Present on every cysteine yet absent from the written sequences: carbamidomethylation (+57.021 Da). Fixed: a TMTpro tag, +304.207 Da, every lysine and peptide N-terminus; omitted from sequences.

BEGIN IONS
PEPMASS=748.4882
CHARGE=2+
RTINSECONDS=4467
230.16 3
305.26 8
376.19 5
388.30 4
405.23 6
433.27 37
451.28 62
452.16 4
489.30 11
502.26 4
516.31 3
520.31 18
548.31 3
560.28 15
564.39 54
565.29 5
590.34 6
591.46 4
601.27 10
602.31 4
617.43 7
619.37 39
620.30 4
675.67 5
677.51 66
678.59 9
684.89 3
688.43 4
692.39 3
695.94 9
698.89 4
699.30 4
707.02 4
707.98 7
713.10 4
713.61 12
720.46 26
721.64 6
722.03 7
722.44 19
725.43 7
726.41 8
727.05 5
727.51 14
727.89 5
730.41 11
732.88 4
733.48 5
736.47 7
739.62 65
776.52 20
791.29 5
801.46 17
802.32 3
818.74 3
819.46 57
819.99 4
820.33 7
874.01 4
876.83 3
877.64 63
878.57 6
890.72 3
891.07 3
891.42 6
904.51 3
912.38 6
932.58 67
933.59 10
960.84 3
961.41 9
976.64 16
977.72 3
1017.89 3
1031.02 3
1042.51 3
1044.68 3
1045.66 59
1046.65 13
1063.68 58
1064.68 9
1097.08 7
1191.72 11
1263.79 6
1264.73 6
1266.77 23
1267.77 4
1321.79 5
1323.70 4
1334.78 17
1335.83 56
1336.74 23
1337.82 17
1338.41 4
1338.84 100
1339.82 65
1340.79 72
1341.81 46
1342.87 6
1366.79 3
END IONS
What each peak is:
451.28,y1 +K
564.39,y2 +L
677.51,y3 +L
776.52,y4 +V
877.64,y5 +T
976.64,y6 +V
489.30,y6²⁺
1063.68,y7 +S
433.27,b1 +Q
520.31,b2 +S
619.37,b3 +V
720.46,b4 +T
819.46,b5 +V
932.58,b6 +L
1045.66,b7 +L
502.26,b2-H2O
601.27,b3-H2O
801.46,b5-H2O
405.23,a1
692.39,a4
739.62,p-H2O²⁺
452.16,y1 13C
565.29,y2 13C
620.30,b3 13C
678.59,y3 13C
721.64,b4 13C
802.32,b5-H2O 13C
878.57,y5 13C
933.59,b6 13C
977.72,y6 13C
1064.68,y7 13C
Peptide matches:
  QSVTVLLK, 99%
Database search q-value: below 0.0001
Observed mass: 1494.962 Da
Order taken from the database: none

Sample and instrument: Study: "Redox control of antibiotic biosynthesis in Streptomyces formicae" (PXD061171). The sample under study is from Streptomyces formicae. Recorded for this sample: material: whole-cell biomass; medium: SFM agar; time: 5 days growth. Digestion: trypsin. Which instrument and fragmentation? Orbitrap Eclipse and CID. Fragments were measured at unit resolution, so match them within 0.5 m/z.